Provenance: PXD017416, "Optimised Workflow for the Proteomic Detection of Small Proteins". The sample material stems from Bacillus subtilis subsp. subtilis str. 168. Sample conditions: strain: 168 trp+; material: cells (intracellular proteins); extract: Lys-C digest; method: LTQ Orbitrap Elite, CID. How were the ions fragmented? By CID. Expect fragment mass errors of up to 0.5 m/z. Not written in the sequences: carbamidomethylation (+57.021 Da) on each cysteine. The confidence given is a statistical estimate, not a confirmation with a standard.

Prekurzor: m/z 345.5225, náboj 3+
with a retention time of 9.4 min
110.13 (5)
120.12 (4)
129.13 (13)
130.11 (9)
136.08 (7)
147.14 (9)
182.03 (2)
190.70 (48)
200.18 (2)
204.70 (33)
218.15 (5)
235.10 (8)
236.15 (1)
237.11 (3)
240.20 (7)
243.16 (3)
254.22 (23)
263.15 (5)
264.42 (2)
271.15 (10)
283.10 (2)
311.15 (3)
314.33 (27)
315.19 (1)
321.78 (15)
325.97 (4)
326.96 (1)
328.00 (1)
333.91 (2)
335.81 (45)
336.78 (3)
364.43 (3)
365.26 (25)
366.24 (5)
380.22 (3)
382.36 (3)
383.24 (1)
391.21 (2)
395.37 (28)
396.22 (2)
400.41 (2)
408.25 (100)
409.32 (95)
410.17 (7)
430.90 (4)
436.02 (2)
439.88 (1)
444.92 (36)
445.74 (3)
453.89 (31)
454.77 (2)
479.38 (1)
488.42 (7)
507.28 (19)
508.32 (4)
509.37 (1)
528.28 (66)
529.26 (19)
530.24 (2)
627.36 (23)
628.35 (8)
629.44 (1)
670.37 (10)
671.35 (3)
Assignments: 147.14 -> y1+, 218.15 -> y2+, 365.26 -> y3+, 528.28 -> y4+, 627.36 -> y5+, 314.33 -> y5++, 271.15 -> b3+, 408.25 -> b4+, 204.70 -> b4++, 507.28 -> b5+, 670.37 -> b6+, 335.81 -> b6++, 444.92 -> b8++, 391.21 -> b4-NH3+, 243.16 -> a3+, 129.13 -> a1+ or y1-H2O+, 254.22 -> b5++ or b3-NH3+, 110.13 -> imm H, 120.12 -> imm F, 366.24 -> y3+ iso1, 508.32 -> b5+ iso1, 529.26 -> y4+ iso1, 628.35 -> y5+ iso1, 671.35 -> b6+ iso1
Peptide: RGGHVYFAK (confidence 99%)
PTMs: none
Share of listed intensity explained: 60%
Bonds covered: 6 of 8
Protein: Lactate utilization protein B (lutB, O07021)
Position in protein: 80-88
Taxon: Bacillus subtilis
Order taken from the database: R1-G3